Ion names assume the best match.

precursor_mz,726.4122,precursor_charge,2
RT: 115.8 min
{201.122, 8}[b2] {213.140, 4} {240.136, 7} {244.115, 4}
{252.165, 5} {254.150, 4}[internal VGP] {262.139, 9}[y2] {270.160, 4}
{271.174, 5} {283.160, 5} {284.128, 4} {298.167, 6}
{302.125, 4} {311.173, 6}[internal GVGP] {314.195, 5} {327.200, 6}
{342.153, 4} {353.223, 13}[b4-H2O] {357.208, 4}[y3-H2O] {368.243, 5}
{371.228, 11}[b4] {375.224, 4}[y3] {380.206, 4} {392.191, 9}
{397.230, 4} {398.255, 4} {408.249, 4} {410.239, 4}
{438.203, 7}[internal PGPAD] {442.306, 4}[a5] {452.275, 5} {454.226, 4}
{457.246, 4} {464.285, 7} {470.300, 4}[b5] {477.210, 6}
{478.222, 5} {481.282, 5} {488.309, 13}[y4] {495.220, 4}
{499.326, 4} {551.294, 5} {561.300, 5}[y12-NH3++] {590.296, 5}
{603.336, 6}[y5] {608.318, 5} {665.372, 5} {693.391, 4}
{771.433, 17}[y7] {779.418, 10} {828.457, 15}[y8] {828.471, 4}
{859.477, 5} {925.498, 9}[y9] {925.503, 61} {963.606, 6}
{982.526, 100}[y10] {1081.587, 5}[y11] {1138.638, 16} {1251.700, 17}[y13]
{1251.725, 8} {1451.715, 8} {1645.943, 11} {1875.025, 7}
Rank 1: TVLGVGPGPADLIDK
Confidence in the match: 0.99
PTMs: none
Calculated mass: 1450.8031 Da
Explained intensity: 46%
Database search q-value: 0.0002
Protein match: Peptidyl-tRNA hydrolase 2, mitochondrial (ptrh2.L, A0A1L8HFU3)
Protein positions: 149-163
Precursor neutral mass: 1450.810 Da

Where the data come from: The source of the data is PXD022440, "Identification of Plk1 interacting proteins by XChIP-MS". Species sampled: Xenopus laevis. Conditions of this sample: material: chromatin immunoprecipitate from sperm nuclei replicated in egg extract; extract: formaldehyde cross-linked chromatin immunoprecipitation, in-gel tryptic digest. Proteins were digested with trypsin. Which instrument? TripleTOF 4600.